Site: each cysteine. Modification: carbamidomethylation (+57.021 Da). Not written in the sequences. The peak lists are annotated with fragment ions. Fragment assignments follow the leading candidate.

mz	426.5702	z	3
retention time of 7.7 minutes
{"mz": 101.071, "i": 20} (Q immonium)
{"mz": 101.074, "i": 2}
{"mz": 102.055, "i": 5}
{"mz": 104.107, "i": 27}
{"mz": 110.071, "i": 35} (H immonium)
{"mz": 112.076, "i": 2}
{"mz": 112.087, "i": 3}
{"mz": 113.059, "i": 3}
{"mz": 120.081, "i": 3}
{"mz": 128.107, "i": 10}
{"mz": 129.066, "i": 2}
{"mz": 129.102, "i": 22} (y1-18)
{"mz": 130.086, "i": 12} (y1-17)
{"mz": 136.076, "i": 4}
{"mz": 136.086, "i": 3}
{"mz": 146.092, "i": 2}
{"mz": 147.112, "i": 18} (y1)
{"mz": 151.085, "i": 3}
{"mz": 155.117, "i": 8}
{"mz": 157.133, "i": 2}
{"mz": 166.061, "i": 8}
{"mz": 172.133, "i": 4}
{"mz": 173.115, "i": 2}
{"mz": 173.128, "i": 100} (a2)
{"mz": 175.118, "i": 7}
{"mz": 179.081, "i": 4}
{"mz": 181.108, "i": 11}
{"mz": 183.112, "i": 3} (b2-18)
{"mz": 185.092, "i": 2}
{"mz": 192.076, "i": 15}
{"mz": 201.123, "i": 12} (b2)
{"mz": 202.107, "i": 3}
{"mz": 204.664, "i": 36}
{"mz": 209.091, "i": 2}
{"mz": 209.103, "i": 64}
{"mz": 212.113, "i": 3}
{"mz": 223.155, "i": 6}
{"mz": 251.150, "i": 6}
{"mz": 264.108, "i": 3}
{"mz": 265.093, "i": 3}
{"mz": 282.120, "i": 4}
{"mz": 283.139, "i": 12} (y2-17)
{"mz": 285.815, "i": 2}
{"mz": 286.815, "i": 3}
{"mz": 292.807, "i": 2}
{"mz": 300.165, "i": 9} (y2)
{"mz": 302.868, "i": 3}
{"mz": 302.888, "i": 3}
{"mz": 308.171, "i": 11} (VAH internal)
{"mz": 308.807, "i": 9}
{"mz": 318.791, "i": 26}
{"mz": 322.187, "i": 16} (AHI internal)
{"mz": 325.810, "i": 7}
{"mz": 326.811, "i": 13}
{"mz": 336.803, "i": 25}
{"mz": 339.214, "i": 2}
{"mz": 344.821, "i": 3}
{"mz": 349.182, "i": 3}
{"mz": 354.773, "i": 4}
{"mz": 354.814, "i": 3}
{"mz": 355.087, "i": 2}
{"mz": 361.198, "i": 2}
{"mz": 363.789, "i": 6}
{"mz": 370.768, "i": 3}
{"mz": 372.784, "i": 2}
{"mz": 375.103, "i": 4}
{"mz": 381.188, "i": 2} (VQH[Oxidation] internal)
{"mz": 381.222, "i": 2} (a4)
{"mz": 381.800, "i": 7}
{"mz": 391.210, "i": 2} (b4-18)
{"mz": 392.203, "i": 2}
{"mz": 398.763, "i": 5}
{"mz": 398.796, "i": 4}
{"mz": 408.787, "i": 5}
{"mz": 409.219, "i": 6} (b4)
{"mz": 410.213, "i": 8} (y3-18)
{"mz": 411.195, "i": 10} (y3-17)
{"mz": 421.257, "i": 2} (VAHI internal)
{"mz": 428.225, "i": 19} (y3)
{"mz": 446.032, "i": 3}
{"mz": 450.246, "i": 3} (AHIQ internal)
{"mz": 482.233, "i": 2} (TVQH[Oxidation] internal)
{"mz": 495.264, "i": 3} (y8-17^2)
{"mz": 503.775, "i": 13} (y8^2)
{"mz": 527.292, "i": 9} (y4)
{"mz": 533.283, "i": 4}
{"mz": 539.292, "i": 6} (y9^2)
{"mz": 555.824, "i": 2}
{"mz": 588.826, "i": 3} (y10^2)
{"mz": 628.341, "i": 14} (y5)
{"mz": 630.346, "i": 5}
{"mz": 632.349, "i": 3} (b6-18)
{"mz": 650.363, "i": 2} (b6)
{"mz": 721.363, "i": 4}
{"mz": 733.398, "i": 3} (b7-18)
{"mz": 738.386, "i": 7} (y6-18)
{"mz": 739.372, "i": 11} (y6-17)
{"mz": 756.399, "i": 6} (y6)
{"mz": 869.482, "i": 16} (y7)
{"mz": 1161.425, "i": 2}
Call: TVAHIQTVQH[Oxidation]K (fairly high)
PTMs: oxidation on H10
Calculated monoisotopic mass: 1276.6888 Da
Error: -0.0 ppm
Bond coverage: 10 of 10
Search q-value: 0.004
Source protein: Long-chain specific acyl-CoA dehydrogenase, mitochondrial (Acadl, P51174)
Position in protein: 323-333

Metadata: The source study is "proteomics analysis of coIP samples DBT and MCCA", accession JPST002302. In terms of species, the sample is from Mus musculus. The sample: treatment: anti-MCCA antibody pull-down. Digestion was done with trypsin. Precursors were fragmented using HCD; instrument: Q Exactive.